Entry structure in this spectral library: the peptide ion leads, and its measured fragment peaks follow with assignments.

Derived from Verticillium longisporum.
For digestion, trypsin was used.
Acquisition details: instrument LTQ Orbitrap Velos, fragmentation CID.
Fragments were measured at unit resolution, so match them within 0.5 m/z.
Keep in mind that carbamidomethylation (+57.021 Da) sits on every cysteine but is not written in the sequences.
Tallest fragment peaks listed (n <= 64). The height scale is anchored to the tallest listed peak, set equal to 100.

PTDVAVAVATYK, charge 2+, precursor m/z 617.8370
286.24 : 20 <a3>
291.33 : 7
313.42 : 8
315.56 : 20
333.38 : 75
355.19 : 7
392.91 : 7
405.90 : 17
412.69 : 7
413.45 : 7
423.84 : 14
427.15 : 22
434.70 : 21
447.67 : 11
454.37 : 7
466.07 : 9
471.34 : 13
482.09 : 23
484.45 : 19 <b5>
489.11 : 20
490.11 : 15
501.94 : 13
503.49 : 16
505.18 : 10
519.37 : 28
542.65 : 9
556.95 : 9
561.78 : 21
573.65 : 11
574.85 : 10
575.80 : 17
581.50 : 26 <y5>
582.52 : 17
583.46 : 23 <b6>
584.59 : 9 <b6 iso1>
585.60 : 8
586.57 : 29
590.58 : 9
599.47 : 32
600.55 : 47
601.36 : 12
608.38 : 39
609.00 : 100 <precursor-H2O 2+>
609.77 : 55
634.56 : 9
636.55 : 8 <b7-H2O>
652.37 : 9 <y6>
726.48 : 15
749.64 : 7
751.60 : 29 <y7>
753.68 : 25 <b8>
822.54 : 23 <y8>
823.63 : 31
824.60 : 8
925.40 : 9
966.56 : 7
973.89 : 7
1036.78 : 20 <y10>
1037.48 : 13
1046.32 : 8
1051.71 : 9
1060.48 : 8
1088.88 : 9 <b11>
1138.41 : 8
Match confidence: 99%

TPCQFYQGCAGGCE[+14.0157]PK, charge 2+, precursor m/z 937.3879
369.53 : 7
386.16 : 8
387.36 : 7
436.25 : 8
487.08 : 8 <b4>
547.29 : 7 <y4>
599.18 : 10
604.41 : 15 <y5>
616.44 : 10
617.45 : 9
634.31 : 22 <b5>
661.38 : 43 <y6>
662.30 : 10 <y6 iso1>
732.31 : 33 <y7>
733.40 : 8 <y7 iso1>
758.70 : 13
779.36 : 21 <b6-H2O>
780.50 : 8 <b6-H2O iso1>
797.27 : 15 <b6>
829.37 : 10 <y14-H2O 2+>
830.08 : 24
838.61 : 72 <y14 2+>
882.83 : 8
883.50 : 11
887.20 : 44 <y15 2+>
890.38 : 10
892.35 : 41 <y8>
893.44 : 8 <y8 iso1>
896.36 : 7
907.25 : 36
908.28 : 19
915.85 : 7
919.20 : 11
920.27 : 21
925.43 : 23 <b7>
926.47 : 10 <b7 iso1>
928.86 : 27
949.41 : 20 <y9>
950.24 : 6 <y9 iso1>
964.40 : 6 <b8-H2O>
1059.76 : 12
1060.52 : 24 <y10-NH3>
1061.47 : 8 <y10-NH3 iso1>
1077.44 : 68 <y10>
1078.57 : 30 <y10 iso1>
1142.31 : 8
1195.20 : 6
1196.34 : 12
1213.40 : 12 <b10>
1240.42 : 100 <y11>
1241.47 : 50 <y11 iso1>
1252.45 : 8 <b11-H2O>
1253.55 : 6
1387.62 : 50 <y12>
1388.63 : 22 <y12 iso1>
1487.48 : 9 <b13>
1515.58 : 19 <y13>
1516.58 : 10 <y13 iso1>
1612.46 : 8
1613.55 : 8 <b14-NH3>
1630.83 : 27
1631.79 : 12
1675.58 : 6 <y14>
1676.68 : 9
Match confidence: 90%